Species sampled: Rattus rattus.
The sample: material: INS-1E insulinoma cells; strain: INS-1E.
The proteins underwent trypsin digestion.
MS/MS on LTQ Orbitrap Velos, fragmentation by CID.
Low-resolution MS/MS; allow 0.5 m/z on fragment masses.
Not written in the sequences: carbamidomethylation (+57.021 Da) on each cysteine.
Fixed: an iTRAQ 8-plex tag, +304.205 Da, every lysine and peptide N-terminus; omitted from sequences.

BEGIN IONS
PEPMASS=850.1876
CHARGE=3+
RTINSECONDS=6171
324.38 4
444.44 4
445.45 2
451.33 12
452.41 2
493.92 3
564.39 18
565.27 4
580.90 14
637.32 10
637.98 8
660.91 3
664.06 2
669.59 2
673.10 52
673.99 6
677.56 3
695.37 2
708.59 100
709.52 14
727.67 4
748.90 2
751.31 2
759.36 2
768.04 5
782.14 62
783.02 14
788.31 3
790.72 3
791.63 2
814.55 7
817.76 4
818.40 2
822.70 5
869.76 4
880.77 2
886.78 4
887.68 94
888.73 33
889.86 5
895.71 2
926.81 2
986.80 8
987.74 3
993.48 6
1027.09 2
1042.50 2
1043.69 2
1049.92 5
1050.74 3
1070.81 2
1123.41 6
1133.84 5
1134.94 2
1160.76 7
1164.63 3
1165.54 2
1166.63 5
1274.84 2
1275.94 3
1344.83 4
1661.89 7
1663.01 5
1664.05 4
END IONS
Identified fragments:
y1 451.33
y2 564.39
y3 677.56
y4 790.72
y5 887.68
y5 2+ 444.44
y6 986.80
y6 2+ 493.92
y7 1133.84
y9 1275.94
b8 1160.76
b8 2+ 580.90
b9 2+ 637.32
b10 1344.83
b10 2+ 673.10
b11 2+ 708.59
b12 2+ 782.14
b13 1661.89
y5-H2O 869.76
b5-H2O 814.55
b7-H2O 1043.69
b10-H2O 2+ 664.06
b13-H2O 2+ 822.70
y1 M+1 452.41
y2 M+1 565.27
y5 M+1 888.73
y6 M+1 987.74
y7 M+1 1134.94
b13 M+1 1663.01
Call: ELLDGTQVLAAFVPLLLK
Probability correct: 0.99
Calculated mass: 2547.5501 Da
Explained intensity: 78%
Bonds covered: 10 of 17
Protein match: Condensin complex subunit 1 (Ncapd2, A6ILS7)
Protein positions: 992-1009
Observed mass: 2547.541 Da
Stretches of unproven order: E1-V8